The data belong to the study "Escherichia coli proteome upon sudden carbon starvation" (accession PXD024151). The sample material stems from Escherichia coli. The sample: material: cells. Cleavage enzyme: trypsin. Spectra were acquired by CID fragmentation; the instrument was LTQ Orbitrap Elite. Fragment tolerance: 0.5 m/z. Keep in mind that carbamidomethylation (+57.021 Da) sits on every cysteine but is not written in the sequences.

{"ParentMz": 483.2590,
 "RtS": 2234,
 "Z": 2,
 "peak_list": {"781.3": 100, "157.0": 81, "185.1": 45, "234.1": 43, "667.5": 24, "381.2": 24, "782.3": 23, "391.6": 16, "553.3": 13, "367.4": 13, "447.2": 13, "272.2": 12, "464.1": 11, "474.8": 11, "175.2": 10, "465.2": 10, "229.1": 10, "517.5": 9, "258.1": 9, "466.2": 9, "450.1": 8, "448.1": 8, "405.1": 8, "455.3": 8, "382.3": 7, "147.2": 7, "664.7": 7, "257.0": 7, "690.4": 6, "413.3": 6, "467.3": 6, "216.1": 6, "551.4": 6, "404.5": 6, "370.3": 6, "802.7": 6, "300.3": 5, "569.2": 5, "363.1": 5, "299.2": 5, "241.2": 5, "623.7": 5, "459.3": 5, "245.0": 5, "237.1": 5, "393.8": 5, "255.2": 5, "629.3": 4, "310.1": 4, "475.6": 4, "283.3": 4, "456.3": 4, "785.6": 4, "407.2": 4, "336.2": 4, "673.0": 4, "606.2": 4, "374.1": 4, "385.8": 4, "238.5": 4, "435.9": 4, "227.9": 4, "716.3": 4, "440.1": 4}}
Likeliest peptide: ALNNATFSK [0.99]
Molecular formula: C42H68N12O14 | Calculated mass: 964.4978 Da | Error: +5.8 ppm | Protein: Alpha-2-macroglobulin (yfhM, P76578) | Taxon: Escherichia coli | Measured neutral mass: 964.503 Da | Order not fixed by the main ion series: A1-L2, A5-T6
What each peak is: y7 (781.3); a2 (157.0); b2 (185.1); y2 (234.1); y6 (667.5); y3 (381.2); y7 13C (782.3); y7²⁺ (391.6); y5 (553.3); y3 13C (382.3); y1 (147.2); b4 (413.3); y2-H2O (216.1); b3 (299.2)